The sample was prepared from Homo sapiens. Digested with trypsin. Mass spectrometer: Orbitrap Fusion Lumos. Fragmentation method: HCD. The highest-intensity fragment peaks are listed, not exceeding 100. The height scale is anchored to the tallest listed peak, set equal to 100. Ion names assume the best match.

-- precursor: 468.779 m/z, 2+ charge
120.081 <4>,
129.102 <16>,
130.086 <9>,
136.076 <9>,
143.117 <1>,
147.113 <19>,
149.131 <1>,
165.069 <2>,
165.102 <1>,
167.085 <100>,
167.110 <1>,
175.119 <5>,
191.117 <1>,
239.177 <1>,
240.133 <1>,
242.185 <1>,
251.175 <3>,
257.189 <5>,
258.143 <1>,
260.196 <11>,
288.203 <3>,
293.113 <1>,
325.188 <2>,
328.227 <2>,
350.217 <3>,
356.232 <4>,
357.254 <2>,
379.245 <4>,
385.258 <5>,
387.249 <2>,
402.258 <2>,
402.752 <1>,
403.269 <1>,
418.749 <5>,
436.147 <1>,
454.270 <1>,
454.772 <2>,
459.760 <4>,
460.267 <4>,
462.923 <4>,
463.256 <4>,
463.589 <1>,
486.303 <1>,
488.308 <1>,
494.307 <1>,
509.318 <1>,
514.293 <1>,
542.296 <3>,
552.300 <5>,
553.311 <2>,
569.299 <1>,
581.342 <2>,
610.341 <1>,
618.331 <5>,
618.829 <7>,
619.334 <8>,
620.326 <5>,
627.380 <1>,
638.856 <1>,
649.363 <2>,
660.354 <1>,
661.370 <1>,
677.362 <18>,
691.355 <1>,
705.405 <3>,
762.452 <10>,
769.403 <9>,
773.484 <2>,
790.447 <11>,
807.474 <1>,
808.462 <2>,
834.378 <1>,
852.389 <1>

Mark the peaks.
y1 147.113; b5 677.362; y1-H2O 129.102; y2 260.196; b6 790.447; a6 762.452; y1-NH3 130.086; Y immonium 136.076; b3 385.258; y4 552.300; p-NH3(2+) 460.267; a3 357.254; y6 808.462; a5 649.363; a4 486.303; y2-H2O 242.185; b4 514.293

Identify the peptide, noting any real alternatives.
* KKQEYLK (95%)

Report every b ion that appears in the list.
b3, b4, b5 and b6.